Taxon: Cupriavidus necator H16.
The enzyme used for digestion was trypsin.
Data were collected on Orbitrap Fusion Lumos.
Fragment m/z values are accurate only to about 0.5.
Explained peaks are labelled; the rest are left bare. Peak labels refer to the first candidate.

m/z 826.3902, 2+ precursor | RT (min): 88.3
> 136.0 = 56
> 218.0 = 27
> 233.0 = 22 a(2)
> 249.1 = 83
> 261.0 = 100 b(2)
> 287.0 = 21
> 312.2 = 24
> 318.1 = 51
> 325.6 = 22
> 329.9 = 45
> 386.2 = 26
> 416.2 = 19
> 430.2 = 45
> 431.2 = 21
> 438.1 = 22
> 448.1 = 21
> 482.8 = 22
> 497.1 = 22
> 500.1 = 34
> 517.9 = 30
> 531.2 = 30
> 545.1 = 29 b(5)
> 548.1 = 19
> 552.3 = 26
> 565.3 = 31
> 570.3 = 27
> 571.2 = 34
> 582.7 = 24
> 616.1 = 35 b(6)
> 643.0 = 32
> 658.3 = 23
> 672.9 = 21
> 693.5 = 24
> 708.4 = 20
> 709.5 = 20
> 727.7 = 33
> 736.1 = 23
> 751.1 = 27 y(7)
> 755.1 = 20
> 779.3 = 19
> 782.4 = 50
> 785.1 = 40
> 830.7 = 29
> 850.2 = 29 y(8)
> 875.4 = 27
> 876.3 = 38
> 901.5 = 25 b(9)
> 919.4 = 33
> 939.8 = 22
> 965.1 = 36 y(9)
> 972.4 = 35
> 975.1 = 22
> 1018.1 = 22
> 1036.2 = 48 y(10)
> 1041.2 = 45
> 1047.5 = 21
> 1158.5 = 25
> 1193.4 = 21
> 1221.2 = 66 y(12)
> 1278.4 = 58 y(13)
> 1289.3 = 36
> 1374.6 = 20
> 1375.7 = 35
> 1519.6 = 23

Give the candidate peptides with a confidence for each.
{"IFLGNAADVEM[+15.9949]DGAGR": "firm, 99%"}